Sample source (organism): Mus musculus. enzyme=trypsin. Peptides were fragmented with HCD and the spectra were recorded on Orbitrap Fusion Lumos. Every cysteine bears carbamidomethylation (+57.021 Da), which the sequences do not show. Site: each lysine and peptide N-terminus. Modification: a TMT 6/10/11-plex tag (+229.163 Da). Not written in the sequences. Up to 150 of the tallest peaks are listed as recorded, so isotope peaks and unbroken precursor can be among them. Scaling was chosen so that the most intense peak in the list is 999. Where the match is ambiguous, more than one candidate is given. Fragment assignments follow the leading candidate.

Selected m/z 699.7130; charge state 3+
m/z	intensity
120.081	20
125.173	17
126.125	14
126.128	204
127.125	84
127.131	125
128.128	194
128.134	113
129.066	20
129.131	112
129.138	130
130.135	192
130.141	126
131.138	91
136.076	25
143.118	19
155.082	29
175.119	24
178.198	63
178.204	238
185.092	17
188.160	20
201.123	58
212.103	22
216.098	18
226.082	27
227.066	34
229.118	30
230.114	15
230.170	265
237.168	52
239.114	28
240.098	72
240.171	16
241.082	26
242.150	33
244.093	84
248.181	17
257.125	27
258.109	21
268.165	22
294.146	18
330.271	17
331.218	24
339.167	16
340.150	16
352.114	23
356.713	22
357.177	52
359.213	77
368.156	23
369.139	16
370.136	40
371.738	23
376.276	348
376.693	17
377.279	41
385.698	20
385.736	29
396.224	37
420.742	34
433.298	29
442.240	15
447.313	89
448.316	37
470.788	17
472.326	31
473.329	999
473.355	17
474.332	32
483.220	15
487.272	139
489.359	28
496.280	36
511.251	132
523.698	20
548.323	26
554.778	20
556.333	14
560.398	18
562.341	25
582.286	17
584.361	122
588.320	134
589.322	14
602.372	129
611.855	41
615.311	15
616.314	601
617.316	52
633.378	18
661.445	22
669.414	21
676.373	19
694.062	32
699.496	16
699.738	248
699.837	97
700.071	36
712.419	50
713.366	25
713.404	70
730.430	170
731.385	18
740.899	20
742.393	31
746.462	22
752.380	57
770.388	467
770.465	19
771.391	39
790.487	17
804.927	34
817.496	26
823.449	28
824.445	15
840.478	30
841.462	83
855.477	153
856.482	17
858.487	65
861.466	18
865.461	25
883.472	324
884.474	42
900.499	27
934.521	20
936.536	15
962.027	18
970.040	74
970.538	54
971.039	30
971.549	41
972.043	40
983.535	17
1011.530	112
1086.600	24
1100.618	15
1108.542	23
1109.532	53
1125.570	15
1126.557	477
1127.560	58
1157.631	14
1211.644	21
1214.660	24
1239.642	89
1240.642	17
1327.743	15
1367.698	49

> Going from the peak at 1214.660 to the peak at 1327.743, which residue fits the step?
Spacing 113.083 -> leucine or isoleucine (L/I), residue mass 113.084.

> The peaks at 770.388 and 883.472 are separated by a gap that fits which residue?
It works out to 113.084, which fits leucine or isoleucine (L/I) (residue mass 113.084).

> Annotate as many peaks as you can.
376.276 y1+ +K; 473.329 y2+ +P; 237.168 y2++; 602.372 y3+ +E; 730.430 y4+ +Q; 858.487 y5+ +Q; 1086.600 y7+ +DL; 1214.660 y8+ +Q; 1327.743 y9+ +L; 359.213 b1+ +E; 487.272 b2+ +Q; 616.314 b3+ +E; 713.366 b4+ +P; 770.388 b5+ +G; 883.472 b6+ +L; 1011.530 b7+ +Q; 1126.557 b8+ +D; 1239.642 b9+ +L; 1367.698 b10+ +Q; 584.361 y3-H2O+; 712.419 y4-H2O+; 713.404 y4-NH3+; 356.713 y4-H2O++; 840.478 y5-H2O+; 841.462 y5-NH3+; 420.742 y5-H2O++; 752.380 b5-H2O+; 865.461 b6-H2O+; 1108.542 b8-H2O+; 1109.532 b8-NH3+; 331.218 a1+; 588.320 a3+; 742.393 a5+; 855.477 a6+; 983.535 a7+; 1211.644 a9+; 155.082 internal-PG; 201.123 internal-DL-CO; 216.098 internal-QD-CO; 229.118 internal-DL; 230.114 internal-QE-CO; 240.098 internal-QE-H2O; 242.150 internal-LQ; 244.093 internal-QD; 257.125 internal-QQ; 258.109 internal-QE; 268.165 internal-PGL; 357.177 internal-LQD; 396.224 internal-PGLQ; 483.220 internal-QQEP; 511.251 internal-PGLQD; 230.170 tag ion; 126.125 reporter; 126.128 reporter; 127.125 reporter; 127.131 reporter; 128.128 reporter; 128.134 reporter; 129.131 reporter; 129.138 reporter; 130.135 reporter; 130.141 reporter; 131.138 reporter; 377.279 y1+ M+1; 474.332 y2+ M+1; 589.322 a3+ M+1; 617.316 b3+ M+1; 771.391 b5+ M+1; 856.482 a6+ M+1; 884.474 b6+ M+1; 1127.560 b8+ M+1; 1240.642 b9+ M+1

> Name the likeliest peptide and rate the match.
EQEPGLQDLQQEPK
Estimated probability: 0.99

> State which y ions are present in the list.
y1, y2, y3, y4, y5, y7, y8 and y9.